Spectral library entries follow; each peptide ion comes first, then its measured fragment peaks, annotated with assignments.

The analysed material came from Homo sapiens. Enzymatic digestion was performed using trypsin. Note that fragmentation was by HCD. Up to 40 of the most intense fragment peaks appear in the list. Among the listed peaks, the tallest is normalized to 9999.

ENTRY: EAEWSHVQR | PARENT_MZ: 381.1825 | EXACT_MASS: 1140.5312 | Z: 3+
# ProductMz, Intensity, Ion
626.336, 4277, y(5)
621.275, 549, 
539.304, 3435, y(4)
522.209, 1276, 
494.214, 1088, 
462.227, 2715, y(7)-H2O 2+
453.720, 518, 
406.711, 1166, y(6) 2+
402.245, 9999, y(3)
398.198, 3144, y(6)-NH3 2+
389.193, 583, 
324.166, 775, internal SHV
313.671, 6264, y(5) 2+
305.165, 496, 
303.177, 4733, y(2)
298.118, 933, 
288.132, 495, 
286.150, 862, y(2)-NH3
280.108, 801, 
270.156, 7280, y(4) 2+
270.124, 2386, 
237.134, 501, internal HV
225.098, 3850, internal SH
209.139, 503, internal HV-CO
208.072, 724, 
197.103, 695, internal SH-CO
187.086, 553, 
183.076, 2812, b(2)-H2O
179.093, 613, 
175.119, 3217, y(1)
173.092, 839, a(2)
170.060, 906, 
159.091, 4841, Imm-W
157.061, 513, 
155.081, 7065, 
132.081, 1395, 
130.065, 2095, 
130.050, 737, 
110.071, 1981, Imm-H
110.060, 500, 
END
Posterior probability: 0.99

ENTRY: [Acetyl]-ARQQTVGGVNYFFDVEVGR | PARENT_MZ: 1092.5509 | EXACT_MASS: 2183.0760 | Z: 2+
# ProductMz, Intensity, Ion
1915.944, 631, 
1853.886, 1416, b(16)
1805.541, 541, 
1658.831, 767, y(15)
1625.772, 5695, b(14)
1495.715, 551, 
1458.694, 2131, y(13)
1401.773, 629, 
1245.606, 809, y(10)
1230.057, 520, 
1217.640, 735, 
1209.551, 570, 
1160.660, 525, 
1094.654, 797, 
1094.581, 438, 
1084.523, 2287, 
1083.538, 9999, p-H2O 2+
1077.517, 510, 
1070.538, 1628, 
1063.528, 613, 
1054.513, 596, 
1036.021, 1992, y(18) 2+
1034.486, 572, 
968.492, 809, y(8)
823.016, 450, 
812.963, 485, 
691.356, 1025, 
681.780, 445, 
609.297, 624, 
574.796, 479, 
559.319, 6331, y(5)
540.507, 472, 
505.421, 491, 
468.543, 476, 
331.210, 1616, y(3)
284.191, 469, 
263.469, 466, 
232.143, 689, y(2)
175.119, 1317, y(1)
163.616, 493, 
END
Posterior probability: 0.99